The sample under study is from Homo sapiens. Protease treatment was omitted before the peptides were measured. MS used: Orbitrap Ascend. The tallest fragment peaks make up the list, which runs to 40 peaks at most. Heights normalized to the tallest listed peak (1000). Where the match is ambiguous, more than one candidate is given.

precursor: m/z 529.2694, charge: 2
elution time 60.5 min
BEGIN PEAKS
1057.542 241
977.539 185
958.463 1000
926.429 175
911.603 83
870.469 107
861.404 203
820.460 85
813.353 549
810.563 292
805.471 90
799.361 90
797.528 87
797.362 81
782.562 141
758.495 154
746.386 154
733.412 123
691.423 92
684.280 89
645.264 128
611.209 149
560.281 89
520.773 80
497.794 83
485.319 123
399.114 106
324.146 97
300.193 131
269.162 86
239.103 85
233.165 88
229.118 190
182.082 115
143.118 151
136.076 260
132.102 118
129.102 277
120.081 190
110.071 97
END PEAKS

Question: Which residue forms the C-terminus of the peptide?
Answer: Residue: leucine or isoleucine (L/I).

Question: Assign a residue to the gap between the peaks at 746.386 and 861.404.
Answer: Taking the difference yields 115.018, in agreement with aspartate (D), residue mass 115.027.

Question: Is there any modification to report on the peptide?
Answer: None to report.

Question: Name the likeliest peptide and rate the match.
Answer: {"VPDSVYQHL": "confident"}

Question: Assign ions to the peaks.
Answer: 132.102 y1, 269.162 y2, 560.281 y4, 746.386 y6, 861.404 y7, 958.463 y8, 926.429 b8, 110.071 imm(H), 136.076 imm(Y)

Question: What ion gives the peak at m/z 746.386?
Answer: At m/z 746.386 the ion is y6, which denotes the last 6 residues (SVYQHL), charge 1+.

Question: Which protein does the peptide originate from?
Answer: Arginine-glutamic acid dipeptide repeats protein (RERE, Q9P2R6), residues 193 to 201.

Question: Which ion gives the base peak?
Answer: m/z 958.463 represents y8, namely the last 8 residues (PDSVYQHL), charge 1+.